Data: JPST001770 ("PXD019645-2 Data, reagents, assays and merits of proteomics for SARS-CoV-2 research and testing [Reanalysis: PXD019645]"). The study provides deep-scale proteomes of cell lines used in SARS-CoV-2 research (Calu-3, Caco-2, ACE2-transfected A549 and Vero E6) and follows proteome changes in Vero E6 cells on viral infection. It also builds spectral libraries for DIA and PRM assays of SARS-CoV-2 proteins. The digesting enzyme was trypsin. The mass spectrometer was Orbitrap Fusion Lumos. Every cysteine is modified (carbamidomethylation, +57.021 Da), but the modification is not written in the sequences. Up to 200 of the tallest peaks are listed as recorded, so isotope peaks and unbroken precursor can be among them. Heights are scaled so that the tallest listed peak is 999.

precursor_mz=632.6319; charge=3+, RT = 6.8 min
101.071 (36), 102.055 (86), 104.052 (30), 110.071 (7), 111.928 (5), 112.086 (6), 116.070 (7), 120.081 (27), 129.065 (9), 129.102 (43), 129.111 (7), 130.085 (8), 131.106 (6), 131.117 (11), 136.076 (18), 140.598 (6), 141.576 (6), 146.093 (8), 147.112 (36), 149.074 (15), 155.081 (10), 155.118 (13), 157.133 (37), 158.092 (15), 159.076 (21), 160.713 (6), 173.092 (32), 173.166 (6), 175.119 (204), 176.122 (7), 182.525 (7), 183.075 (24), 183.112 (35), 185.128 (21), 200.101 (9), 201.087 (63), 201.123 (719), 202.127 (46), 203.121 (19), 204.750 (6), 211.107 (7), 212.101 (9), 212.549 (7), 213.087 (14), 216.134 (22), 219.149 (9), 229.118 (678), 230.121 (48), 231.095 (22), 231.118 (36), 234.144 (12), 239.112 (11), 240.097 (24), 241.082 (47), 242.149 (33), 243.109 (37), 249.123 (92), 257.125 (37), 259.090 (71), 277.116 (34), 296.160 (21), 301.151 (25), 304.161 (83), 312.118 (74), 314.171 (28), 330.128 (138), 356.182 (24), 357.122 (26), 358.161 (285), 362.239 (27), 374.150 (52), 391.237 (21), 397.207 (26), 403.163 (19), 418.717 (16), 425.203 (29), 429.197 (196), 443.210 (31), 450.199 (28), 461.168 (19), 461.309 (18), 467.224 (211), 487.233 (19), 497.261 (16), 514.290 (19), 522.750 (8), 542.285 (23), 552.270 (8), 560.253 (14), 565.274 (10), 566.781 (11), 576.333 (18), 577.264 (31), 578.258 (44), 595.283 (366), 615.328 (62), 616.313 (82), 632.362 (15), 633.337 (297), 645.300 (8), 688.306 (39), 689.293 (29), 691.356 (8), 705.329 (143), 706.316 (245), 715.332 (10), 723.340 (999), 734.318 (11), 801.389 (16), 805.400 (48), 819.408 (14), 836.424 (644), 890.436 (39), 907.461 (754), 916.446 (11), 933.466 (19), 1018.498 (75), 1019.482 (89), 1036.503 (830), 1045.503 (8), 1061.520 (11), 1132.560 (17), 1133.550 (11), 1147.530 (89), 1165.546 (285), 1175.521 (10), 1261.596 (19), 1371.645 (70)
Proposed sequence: EFVMQEAQQNDDVSKK (fairly confident)
Mods: none
Share of listed intensity explained: 7%
Backbone bonds with an ion: 11 of 15
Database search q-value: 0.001
Neutral mass: 1894.874 Da
Residues the ladder does not order: E1-F2, V3-Q5, S14-K15
Fragment assignments: {"101.071": "imm(Q)", "102.055": "a1", "104.052": "imm(M)", "120.081": "imm(F)", "129.102": "y1-H2O", "130.085": "y1-NH3", "147.112": "y1", "249.123": "a2", "277.116": "b2", "362.239": "y3", "461.309": "y4", "522.750": "y9-NH3 2+", "566.781": "y10 2+", "576.333": "y5", "691.356": "y6", "801.389": "y14-H2O 2+", "805.400": "y7", "916.446": "y8-NH3", "933.466": "y8", "1061.520": "y9", "1132.560": "y10", "1261.596": "y11", "1371.645": "y12-H2O"}
Probable second peptide in the scan: VEEAIQQYER (2+), giving y1 175.119, b2 229.118, y2 304.161, b3 358.161, b4 429.197, y3 467.224, y4 595.283, y5 723.340, y6 836.424, y7 907.461, y8 1036.503, y9 1165.546